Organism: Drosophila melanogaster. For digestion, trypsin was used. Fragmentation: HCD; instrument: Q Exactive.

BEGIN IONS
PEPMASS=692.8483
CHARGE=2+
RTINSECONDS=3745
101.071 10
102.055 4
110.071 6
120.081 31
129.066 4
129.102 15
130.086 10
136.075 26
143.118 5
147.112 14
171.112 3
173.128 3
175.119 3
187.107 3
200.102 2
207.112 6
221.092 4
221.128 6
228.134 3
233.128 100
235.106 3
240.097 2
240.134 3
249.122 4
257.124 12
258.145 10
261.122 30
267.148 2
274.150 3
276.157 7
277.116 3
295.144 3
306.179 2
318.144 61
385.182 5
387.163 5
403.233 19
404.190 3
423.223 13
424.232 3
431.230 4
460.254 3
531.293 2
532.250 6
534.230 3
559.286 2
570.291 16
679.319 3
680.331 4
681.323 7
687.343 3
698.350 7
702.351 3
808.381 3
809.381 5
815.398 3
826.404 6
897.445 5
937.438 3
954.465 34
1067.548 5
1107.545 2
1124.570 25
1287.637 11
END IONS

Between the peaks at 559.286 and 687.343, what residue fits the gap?
Observed difference: 128.057. Matching residue: glutamine (Q). Residue mass: 128.059.

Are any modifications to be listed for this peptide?
None.

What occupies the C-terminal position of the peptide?
It is lysine (K).

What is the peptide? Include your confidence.
PYGIGAQQFFEK
Confidence: 0.99
Other candidates: -

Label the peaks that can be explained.
y1	147.11
y2	276.16
y3	423.22
y4	570.29
y5	698.35
y6	826.40
y7	897.45
y8	954.47
y9	1067.55
y10	1124.57
y11	1287.64
b2	261.12
b3	318.14
b4	431.23
b6	559.29
b7	687.34
b8	815.40
y1-H2O	129.10
y1-NH3	130.09
y2-H2O	258.15
y5-NH3	681.32
y6-NH3	809.38
y8-NH3	937.44
y10-NH3	1107.55
a2	233.13
a4	403.23
a6	531.29
internal GA	129.07
internal GI-CO	143.12
internal GI	171.11
internal AQ	200.10
internal YG	221.09
internal GIG	228.13
internal FE-CO	249.12
internal QQ	257.12
internal FF-CO	267.15
internal FE	277.12
internal FF	295.14
internal GAQQ	385.18
internal QQF	404.19
imm(Q)	101.07
imm(E)	102.06
imm(F)	120.08
imm(Y)	136.08

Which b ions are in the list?
b2, b3, b4, b6, b7 and b8.

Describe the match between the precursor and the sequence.
The calculated m/z comes out at 692.8484, for an error of -0.2 ppm.